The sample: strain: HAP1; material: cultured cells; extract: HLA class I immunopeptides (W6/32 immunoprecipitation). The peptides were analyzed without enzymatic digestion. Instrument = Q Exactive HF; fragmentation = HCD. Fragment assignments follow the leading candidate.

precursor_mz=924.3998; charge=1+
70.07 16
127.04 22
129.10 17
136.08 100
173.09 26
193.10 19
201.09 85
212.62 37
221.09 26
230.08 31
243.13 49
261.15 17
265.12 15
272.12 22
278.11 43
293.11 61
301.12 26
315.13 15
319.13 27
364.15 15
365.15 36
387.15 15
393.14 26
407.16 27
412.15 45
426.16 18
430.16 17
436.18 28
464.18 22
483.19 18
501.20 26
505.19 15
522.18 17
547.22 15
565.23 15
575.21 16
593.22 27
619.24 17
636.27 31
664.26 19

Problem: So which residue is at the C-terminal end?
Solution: Leucine or isoleucine, written L/I.

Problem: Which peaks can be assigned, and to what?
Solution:
y2 +EL	261.15
b2 +AE	201.09
b3 +A	272.12
b4 +D	387.15
b6 +GG	501.20
b7 +Y	664.26
y2-18	243.13
b5-18	426.16
b6-18	483.19
a2	173.09
a7	636.27
internal-DGG	230.08
internal-GGY	278.11
internal-ADGG	301.12
internal-DGGY	393.14
internal-GGYE	407.16
Y immonium	136.08

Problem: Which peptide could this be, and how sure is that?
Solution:
1) AEADGGYEL - secure, 99%

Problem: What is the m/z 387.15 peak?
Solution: It is b4 at m/z 387.15: the first 4 residues (AEAD), charge 1+.

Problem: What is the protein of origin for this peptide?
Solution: Phospholipid phosphatase-related protein type 3 (PLPPR3, Q6T4P5), residues 613 to 621.

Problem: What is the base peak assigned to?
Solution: m/z 136.08 is labelled Y immonium, which refers to the immonium ion of tyrosine.